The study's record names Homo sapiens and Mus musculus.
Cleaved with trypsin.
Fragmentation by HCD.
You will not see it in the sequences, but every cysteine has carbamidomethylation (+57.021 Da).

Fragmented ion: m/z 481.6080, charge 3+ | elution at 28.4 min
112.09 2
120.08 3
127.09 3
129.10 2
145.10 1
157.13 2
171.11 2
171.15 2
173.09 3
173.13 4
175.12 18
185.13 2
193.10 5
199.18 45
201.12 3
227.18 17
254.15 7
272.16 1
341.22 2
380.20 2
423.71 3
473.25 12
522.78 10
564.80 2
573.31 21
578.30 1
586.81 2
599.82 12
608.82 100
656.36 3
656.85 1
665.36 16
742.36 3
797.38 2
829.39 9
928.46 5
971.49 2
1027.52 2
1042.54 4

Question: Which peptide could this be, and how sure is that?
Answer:
1. LLATVVSGQRQDR (99%)

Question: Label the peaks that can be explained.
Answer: y_1 +R = 175.12, y_6^2 = 380.20, y_7^2 +S = 423.71, y_8^2 +V = 473.25, y_9^2 +V = 522.78, y_10^2 +T = 573.31, y_11^2 +A = 608.82, y_12^2 +L = 665.36, b_2 +LL = 227.18, y_6-NH3 = 742.36, y_7-NH3 = 829.39, y_8-NH3 = 928.46, y_9-NH3 = 1027.52, y_11-H2O^2 = 599.82, y_12-H2O^2 = 656.36, y_12-NH3^2 = 656.85, a_2 = 199.18, internal-AT-CO = 145.10, internal-LA-CO = 157.13, internal-AT = 173.09, internal-TV-CO = 173.13, internal-LA = 185.13, internal-TV = 201.12, internal-ATV-H2O = 254.15, internal-ATV = 272.16, imm. R-NH3 = 112.09

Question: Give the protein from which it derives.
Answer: Gag-Pol polyprotein (A0A240FAT1, Mus musculus), residues 476 to 488; the same sequence is also encoded elsewhere (other genes: 11).

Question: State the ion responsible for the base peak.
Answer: Peak m/z 608.82 -> y_11^2: the last 11 residues (ATVVSGQRQDR), charge 2+.